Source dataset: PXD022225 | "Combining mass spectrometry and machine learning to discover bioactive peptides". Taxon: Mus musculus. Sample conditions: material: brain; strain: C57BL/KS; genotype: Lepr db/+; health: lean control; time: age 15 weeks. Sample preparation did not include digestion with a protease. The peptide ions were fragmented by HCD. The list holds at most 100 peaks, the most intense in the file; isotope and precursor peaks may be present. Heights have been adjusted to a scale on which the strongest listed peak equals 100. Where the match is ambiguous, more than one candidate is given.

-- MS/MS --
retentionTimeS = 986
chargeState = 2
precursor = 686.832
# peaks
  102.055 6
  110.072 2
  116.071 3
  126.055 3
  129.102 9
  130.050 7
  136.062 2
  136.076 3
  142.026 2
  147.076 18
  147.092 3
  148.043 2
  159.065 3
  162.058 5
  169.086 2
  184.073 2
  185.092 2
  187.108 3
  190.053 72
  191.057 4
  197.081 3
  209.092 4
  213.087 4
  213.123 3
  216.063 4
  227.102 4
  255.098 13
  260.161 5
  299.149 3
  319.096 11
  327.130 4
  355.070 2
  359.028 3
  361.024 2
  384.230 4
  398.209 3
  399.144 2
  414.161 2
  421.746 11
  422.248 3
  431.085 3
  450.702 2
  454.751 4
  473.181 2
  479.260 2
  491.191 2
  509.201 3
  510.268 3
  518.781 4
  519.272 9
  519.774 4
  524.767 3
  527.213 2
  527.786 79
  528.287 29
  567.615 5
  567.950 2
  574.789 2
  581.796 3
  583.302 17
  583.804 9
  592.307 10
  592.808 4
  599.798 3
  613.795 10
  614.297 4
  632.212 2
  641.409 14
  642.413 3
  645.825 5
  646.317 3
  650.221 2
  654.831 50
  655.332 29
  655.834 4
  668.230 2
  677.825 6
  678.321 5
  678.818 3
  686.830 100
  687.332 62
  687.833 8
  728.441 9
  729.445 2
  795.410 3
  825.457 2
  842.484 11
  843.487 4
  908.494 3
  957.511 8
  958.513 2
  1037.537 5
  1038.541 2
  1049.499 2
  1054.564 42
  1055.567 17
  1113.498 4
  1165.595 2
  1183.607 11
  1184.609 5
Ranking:
1. [+42.0106]-M[+15.9949]EPDNSPRKIQ (confidence 0.99)
Calculated mass: 1371.6453 Da
Share of listed intensity explained: 85%
Bonds covered: 8 of 10
Source protein: Protein phosphatase 1 regulatory subunit 1A (Ppp1r1a, Q9ERT9)
Location: 1-11
Protein's organism: Mus musculus
Peak assignments: imm(E) (102.055), y1-NH3 (130.050), y1 (147.076), a1 (162.058), int. SP (185.092), b1 (190.053), b1 isotope (191.057), int. EP-H2O (209.092), int. PD (213.087), int. EP (227.102), b2-CH4SO (255.098), y2 (260.161), b2 (319.096), int. PDN (327.130), int. PDNS (414.161), y7^2+ (421.746), y7^2+ isotope (422.248), y8^2+ (479.260), y9-H2O^2+ (518.781), y9-NH3^2+ (519.272), y9-NH3^2+ isotope (519.774), y9^2+ (527.786), y9^2+ isotope (528.287), y10-H2O^2+ (583.302), y10-H2O^2+ isotope (583.804), y10^2+ (592.307), y10^2+ isotope (592.808), b10^2+ (613.795), b10^2+ isotope (614.297), y5 (641.409), y5 isotope (642.413), prec-CH4SO^2+ (654.831), prec-CH4SO^2+ isotope (655.332), prec-CH4SO^2+ 2nd isotope (655.834), prec-H2O^2+ (677.825), prec-H2O^2+ isotope (678.321), prec-H2O^2+ 2nd isotope (678.818), prec^2+ (686.830), prec^2+ isotope (687.332), prec^2+ 2nd isotope (687.833), y6 (728.441), y6 isotope (729.445), y7-NH3 (825.457), y7 (842.484), y7 isotope (843.487), y8 (957.511), y8 isotope (958.513), y9-NH3 (1037.537), y9-NH3 isotope (1038.541), b9-CH4SO (1049.499), y9 (1054.564), y9 isotope (1055.567), b9 (1113.498), y10-H2O (1165.595), y10 (1183.607), y10 isotope (1184.609)